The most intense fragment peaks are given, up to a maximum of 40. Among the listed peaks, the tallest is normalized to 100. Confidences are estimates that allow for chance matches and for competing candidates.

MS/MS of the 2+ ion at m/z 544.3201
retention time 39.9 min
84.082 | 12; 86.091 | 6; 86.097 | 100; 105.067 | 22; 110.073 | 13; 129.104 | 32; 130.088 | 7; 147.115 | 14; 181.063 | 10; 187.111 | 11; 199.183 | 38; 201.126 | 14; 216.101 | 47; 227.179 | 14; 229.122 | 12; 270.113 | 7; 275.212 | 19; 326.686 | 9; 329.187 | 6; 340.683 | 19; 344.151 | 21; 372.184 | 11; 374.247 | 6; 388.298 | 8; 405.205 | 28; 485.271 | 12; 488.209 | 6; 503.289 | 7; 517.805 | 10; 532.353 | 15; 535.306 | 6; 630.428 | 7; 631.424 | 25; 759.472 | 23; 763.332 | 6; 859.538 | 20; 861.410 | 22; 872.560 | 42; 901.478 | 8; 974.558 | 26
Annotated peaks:
86.097 → imm L/I
129.104 → y1-H2O
974.558 → y9
631.424 → y6
344.151 → b3
859.538 → y8
275.212 → y2
532.353 → y5
201.126 → a2
147.115 → y1
229.122 → b2
84.082 → imm K-NH3
388.298 → y3
130.088 → y1-NH3
Proposed peptide: IDDIVSGIKK
Confidence in the match: 0.99
Molecular formula: C48H86N12O16
Calculated monoisotopic mass: 1086.6285 Da
Precursor error: -2.6 ppm
Bond coverage: 8 of 9
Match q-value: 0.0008
Residues whose order the peaks leave open: S6-G7

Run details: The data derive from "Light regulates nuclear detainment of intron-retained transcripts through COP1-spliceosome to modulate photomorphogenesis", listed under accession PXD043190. The sample was obtained from Arabidopsis thaliana. Conditions of this sample: genotype: DCS3 overexpression (HA tag); treatment: immunoprecipitation bait DCS3 (HA tag). Digestion enzyme: trypsin. Mass spectrometer Orbitrap Fusion, fragmentation HCD.